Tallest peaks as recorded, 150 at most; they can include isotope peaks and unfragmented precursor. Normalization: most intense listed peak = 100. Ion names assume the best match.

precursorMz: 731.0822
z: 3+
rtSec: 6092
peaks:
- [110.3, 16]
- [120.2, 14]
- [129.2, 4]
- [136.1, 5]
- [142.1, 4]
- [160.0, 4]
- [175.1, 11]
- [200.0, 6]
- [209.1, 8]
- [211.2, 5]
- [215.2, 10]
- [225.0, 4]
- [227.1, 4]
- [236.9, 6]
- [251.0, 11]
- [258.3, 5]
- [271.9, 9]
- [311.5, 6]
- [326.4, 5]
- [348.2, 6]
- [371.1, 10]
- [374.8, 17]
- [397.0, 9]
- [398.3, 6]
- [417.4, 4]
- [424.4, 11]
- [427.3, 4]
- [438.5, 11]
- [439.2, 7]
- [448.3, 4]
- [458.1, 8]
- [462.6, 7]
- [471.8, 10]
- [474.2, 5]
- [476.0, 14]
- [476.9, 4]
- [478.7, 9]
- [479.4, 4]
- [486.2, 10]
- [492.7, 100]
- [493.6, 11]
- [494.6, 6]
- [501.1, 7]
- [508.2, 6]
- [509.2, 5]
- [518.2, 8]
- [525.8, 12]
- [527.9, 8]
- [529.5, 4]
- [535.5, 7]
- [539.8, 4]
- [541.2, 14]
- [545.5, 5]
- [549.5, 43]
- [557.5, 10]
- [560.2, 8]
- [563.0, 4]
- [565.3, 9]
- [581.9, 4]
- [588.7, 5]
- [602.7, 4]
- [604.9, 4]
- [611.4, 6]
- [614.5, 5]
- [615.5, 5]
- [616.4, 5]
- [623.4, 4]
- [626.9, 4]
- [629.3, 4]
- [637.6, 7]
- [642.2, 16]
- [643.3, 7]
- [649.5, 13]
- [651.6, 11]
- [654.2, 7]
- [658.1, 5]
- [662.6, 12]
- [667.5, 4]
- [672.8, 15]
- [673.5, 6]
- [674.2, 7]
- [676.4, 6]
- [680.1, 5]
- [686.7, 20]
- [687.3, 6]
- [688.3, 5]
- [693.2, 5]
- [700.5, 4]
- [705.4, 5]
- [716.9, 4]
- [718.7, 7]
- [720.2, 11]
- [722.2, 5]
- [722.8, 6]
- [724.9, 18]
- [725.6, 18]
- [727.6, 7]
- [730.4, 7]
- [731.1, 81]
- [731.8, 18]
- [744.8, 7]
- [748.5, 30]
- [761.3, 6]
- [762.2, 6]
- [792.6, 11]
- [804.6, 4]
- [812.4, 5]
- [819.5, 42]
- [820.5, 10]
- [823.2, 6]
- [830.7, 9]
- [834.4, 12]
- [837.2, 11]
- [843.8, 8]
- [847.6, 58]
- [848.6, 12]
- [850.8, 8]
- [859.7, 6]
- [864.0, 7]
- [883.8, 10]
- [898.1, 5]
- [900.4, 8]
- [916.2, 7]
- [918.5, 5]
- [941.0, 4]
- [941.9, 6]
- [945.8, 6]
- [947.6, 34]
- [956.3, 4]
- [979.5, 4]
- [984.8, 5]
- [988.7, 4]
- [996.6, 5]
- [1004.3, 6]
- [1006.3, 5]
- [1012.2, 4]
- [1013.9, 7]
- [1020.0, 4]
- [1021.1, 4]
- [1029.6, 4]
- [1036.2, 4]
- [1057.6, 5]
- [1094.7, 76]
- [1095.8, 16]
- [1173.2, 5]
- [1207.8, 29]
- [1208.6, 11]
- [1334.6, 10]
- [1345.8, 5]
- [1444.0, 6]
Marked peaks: H immonium = 110.3, F immonium = 120.2, y1 = 175.1, b7^2+ = 374.8, b8^2+ = 424.4, b9^2+ = 492.7, b10^2+ = 549.5, b6 = 649.5, b12^2+ = 651.6, y5-NH3 = 705.4, b7 = 748.5, y6 = 819.5, y6 13C = 820.5, b8 = 847.6, b8 13C = 848.6, y16^2+ = 918.5, y8 = 947.6, y18^2+ = 996.6, y9 = 1094.7, y9 13C = 1095.8, y10 = 1207.8, y10 13C = 1208.6
Possible sequences:
1. [+43.0058]-RGVPPVVVHLFGAPFITWR - 0.75
2. something unlisted - 0.25

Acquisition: The sample under study is from Methylorubrum extorquens PA1. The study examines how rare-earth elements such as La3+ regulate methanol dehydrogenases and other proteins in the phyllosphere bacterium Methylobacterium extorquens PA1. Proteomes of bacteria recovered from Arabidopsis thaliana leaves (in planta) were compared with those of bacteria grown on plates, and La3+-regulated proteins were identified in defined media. Sample conditions: strain: PA1; material: bacterial cells. The digest was prepared with trypsin. Peptides were fragmented with HCD and the spectra were recorded on Orbitrap Fusion. Fragment masses are of low resolution, good to about 0.5 m/z.